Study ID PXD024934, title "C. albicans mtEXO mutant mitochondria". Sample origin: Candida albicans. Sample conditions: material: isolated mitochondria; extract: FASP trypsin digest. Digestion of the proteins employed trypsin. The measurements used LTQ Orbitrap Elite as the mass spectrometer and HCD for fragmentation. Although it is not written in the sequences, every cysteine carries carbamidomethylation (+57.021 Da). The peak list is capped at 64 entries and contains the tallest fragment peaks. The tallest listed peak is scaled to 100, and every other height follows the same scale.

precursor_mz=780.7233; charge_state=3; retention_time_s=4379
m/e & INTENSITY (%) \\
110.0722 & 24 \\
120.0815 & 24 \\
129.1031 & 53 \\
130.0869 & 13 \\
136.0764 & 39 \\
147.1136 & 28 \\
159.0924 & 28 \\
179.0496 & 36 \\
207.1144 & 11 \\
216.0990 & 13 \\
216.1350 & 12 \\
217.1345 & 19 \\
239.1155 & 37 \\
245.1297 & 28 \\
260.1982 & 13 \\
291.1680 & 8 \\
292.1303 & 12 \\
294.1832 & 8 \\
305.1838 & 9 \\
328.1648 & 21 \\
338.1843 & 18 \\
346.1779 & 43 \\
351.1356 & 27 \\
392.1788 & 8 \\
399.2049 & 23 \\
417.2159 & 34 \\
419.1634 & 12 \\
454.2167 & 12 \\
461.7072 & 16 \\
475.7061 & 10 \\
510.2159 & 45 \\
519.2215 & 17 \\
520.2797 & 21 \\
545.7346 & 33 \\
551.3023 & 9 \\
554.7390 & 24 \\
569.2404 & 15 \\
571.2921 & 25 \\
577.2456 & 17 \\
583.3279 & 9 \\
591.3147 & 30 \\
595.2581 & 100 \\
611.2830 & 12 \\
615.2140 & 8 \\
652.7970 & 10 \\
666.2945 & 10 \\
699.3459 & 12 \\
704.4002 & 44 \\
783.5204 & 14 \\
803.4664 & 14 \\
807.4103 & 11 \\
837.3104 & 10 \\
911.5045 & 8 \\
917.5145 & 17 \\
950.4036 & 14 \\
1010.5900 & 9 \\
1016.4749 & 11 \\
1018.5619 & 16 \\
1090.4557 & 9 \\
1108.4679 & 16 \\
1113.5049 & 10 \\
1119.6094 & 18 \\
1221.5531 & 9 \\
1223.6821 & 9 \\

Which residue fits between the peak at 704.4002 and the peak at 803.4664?
gap=99.0662; residue=valine (V); residue mass=99.0684

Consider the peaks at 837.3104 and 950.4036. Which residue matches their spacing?
That is a gap of 113.0932, so it matches leucine or isoleucine (L/I) (residue mass 113.0841).

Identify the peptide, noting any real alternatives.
{"SEHSHSN[Deamidated]GISALTTNVLASQSAK": "85%", "anything else": "15%"}

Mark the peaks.
129.1031,y1-H2O
510.2159,b10-H2O^2
704.4002,y7
545.7346,b11-H2O^2
591.3147,y6
147.1136,y1
110.0722,immonium H
554.7390,b11^2
520.2797,y5
1119.6094,y11
519.2215,b10^2
917.5145,y9
1018.5619,y10
1108.4679,b11
803.4664,y8
950.4036,b9
130.0869,y1-NH3
611.2830,b12^2
419.1634,b8^2
475.7061,b9^2
652.7970,b13-H2O^2
837.3104,b8
1221.5531,b12
1090.4557,b11-H2O
305.1838,y3
551.3023,y11-H2O^2

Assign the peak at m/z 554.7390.
m/z 554.7390 is assigned as b11^2, that is, the first 11 residues (SEHSHSNGISA), charge 2+.